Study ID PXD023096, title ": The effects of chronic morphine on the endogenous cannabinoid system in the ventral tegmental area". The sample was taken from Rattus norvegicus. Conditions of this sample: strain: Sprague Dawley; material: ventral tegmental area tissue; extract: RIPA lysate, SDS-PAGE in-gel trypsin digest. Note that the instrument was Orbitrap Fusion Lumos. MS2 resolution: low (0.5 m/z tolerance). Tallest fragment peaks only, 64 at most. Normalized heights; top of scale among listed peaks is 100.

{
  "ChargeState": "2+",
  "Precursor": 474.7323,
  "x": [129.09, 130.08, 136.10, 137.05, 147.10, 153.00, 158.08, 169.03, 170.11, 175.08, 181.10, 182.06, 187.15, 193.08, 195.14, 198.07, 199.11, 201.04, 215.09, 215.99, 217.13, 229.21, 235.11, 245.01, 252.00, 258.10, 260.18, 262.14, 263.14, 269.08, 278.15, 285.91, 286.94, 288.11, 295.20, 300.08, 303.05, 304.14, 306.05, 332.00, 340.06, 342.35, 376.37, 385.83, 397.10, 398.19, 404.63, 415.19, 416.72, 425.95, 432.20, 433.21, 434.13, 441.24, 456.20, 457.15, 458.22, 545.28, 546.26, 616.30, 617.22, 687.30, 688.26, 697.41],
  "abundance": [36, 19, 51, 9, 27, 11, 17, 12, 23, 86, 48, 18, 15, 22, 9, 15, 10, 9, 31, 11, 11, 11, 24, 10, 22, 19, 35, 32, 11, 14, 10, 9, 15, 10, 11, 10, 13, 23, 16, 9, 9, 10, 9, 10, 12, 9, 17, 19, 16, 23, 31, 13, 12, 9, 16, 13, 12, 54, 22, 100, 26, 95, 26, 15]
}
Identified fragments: [(175.08, "y_1+"), (304.14, "y_2+"), (432.20, "y_3+"), (545.28, "y_4+"), (616.30, "y_5+"), (687.30, "y_6+"), (262.14, "b_2+"), (158.08, "y_1-NH3+"), (415.19, "y_3-NH3+"), (245.01, "b_2-NH3+"), (433.21, "y_3+ iso1"), (546.26, "y_4+ iso1"), (617.22, "y_5+ iso1"), (688.26, "y_6+ iso1")]
Leading candidate: NM[Oxidation]AALQER
Confidence: near certain
Not ruled out: -
Mods: oxidation on M2
Chemical formula: C37H65N13O14S
From protein: GRIP1-associated protein 1 (Gripap1, Q9JHZ4)
Residues: 146-153
Observed mass: 947.450 Da
Order taken from the database: N1-M2